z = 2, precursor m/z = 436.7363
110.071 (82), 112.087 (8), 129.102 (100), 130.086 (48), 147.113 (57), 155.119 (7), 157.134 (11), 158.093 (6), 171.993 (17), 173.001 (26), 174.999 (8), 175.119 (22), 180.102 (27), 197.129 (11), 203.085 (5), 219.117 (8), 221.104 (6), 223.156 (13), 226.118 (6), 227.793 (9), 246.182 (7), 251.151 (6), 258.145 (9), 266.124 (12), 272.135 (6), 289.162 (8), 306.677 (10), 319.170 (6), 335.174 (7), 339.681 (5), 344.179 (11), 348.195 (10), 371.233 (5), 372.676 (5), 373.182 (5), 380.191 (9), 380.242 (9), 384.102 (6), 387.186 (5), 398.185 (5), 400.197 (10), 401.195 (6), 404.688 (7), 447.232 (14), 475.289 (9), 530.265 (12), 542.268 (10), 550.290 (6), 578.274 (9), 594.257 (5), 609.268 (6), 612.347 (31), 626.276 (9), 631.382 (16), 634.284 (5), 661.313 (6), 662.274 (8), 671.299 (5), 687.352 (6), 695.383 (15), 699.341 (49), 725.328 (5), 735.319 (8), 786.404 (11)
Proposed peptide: IM[+15.9949]HQTVK
Estimated confidence: 99%
Next best: none close
PTMs: oxidation on M2
Matched intensity: 44%
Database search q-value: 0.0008
Protein: Hexokinase-1 (Hk1, P17710)
Protein positions: 930-936
Assigned peaks: imm. H at 110.071, y1-H2O at 129.102, y1-NH3 at 130.086, y1 at 147.113, b2-CH4SO at 197.129, y2 at 246.182, y5^2 at 306.677, y6-CH4SO^2 at 348.195, y6^2 at 380.191, b3 at 398.185, y4 at 475.289, y5 at 612.347, y6-CH4SO at 695.383

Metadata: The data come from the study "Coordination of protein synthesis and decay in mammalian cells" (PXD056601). organism=Mus musculus. The study asks how changes in global protein synthesis rates alter protein degradation and dilution rates in mammalian cells. It combines live-cell imaging and modelling with label-free proteomics of mouse fibroblasts (NIH/3T3) and mouse embryonic stem cells (CGR8) treated with cycloheximide or DMSO vehicle. FASP digestion (TCEP reduction, iodoacetamide alkylation, trypsin/LysC), C18 StageTip desalting; nanoLC on 50 cm C18 column, 150 min gradient, Orbitrap Exploris 480, data-dependent HCD acquisition, label-free quantification. Digestion protease: trypsin. Run on Orbitrap Exploris 480, fragmented with HCD.